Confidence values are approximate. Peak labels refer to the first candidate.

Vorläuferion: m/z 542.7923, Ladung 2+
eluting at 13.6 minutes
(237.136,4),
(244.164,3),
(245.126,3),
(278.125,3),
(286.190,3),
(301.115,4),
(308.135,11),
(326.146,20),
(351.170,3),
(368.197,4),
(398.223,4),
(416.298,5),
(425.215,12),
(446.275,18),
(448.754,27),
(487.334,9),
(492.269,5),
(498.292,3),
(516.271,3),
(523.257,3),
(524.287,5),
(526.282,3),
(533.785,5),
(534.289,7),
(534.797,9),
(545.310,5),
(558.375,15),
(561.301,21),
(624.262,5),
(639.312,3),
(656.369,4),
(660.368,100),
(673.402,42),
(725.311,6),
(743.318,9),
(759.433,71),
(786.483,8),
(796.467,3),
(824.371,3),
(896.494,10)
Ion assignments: 660.368 is y6, 759.433 is y7, 448.754 is y8++, 561.301 is y5, 326.146 is b3, 446.275 is y4, 425.215 is b4, 308.135 is b3-H2O, 896.494 is y8, 534.289 is precursor-H2O++ 13C, 492.269 is y9++, 524.287 is b5, 533.785 is precursor-H2O++, 237.136 is internal-HV, 245.126 is y2-NH3, 639.312 is b6
Putative peptide: TSHVVDAISR
Posterior probability: 99%
Close rivals: none
Modified residues: none
Monoisotopic mass: 1083.5673 Da
Explained intensity: 67%
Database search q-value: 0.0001
Order taken from the database: A7-R10

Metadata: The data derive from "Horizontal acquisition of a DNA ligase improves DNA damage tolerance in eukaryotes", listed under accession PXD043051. The sample comes from Adineta vaga. Sample conditions: material: whole animal soluble protein extract. The protease used was trypsin. Run on timsTOF Pro.